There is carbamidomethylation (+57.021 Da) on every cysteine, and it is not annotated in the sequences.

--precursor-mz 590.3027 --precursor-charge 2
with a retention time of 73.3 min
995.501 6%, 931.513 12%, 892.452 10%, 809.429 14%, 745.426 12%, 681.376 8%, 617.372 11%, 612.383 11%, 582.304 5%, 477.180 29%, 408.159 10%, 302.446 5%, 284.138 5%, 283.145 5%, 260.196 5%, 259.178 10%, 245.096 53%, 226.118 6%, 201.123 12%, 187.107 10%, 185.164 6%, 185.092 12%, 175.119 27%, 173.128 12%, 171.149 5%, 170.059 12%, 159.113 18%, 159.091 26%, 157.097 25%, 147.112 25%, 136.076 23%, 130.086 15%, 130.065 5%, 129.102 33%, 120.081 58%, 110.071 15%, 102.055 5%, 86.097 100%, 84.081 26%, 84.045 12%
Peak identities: immonium L/I (86.10) | immonium F (120.08) | y1 (175.12) | immonium W (159.09) | a2 (157.10) | y6 (809.43) | y7-CH4SO (931.51) | b2 (185.09) | immonium Q-NH3 (84.05) | y5-CH4SO (617.37) | y5 (681.38) | y7 (995.50) | y4-NH3^2 (283.15) | internal PW (284.14) | y4 (582.30)
Interpretation: SPWQVM[+15.9949]LFR 0.85
Mass error: +0.2 ppm | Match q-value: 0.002 | Neutral mass: 1178.591 Da | Peptide ends: one end was not made by the enzyme

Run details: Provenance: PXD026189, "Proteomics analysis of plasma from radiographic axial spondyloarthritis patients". The specimen is from Homo sapiens. Plasma proteomics of biologic-naive axial spondyloarthritis patients before and during treatment with the TNF inhibitor adalimumab, sampled at baseline, day 3-5, week 2 and week 14. Patients were classified as responders or non-responders by ASAS20 at week 14 to find markers of treatment effect and response. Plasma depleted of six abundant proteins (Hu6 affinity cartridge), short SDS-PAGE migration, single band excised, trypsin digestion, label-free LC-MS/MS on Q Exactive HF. Sample conditions: material: depleted plasma; treatment: adalimumab; clinical group: axial spondyloarthritis, non-responder. The peptides result from digestion with trypsin. Instrument of acquisition: Q Exactive HF.